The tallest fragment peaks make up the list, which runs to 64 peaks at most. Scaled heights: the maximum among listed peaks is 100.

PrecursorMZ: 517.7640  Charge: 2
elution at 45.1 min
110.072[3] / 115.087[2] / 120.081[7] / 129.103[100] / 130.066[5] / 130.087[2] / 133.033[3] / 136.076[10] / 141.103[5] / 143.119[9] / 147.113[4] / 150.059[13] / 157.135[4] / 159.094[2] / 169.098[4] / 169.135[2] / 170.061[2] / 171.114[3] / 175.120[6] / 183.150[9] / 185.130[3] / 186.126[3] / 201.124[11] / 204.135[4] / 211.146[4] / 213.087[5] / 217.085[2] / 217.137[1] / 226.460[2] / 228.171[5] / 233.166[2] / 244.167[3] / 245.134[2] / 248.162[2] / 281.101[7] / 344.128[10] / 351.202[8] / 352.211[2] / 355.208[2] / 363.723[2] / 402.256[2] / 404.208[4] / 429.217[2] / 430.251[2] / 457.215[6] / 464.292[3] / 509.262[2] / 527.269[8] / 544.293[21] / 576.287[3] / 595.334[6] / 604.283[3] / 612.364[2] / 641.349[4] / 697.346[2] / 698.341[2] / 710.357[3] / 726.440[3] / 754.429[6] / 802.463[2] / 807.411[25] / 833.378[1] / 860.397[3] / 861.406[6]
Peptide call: KMGINPIMM
Match probability: 0.99
Modified residues: none | Monoisotopic mass: 1033.5123 Da | Mass error: +1.1 ppm | Share of listed intensity explained: 17% | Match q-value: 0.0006 | Precursor neutral mass: 1033.513 Da | Cleavage: one end was not made by the enzyme | Order taken from the database: K1-I4
Ions assigned:
- 544.293: b5
- 150.059: y1
- 527.269: b5-NH3
- 281.101: y2
- 754.429: b7
- 641.349: b6
- 726.440: a7
- 430.251: b4
- 402.256: a4

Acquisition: Cleaved with trypsin. Dissociation method: HCD.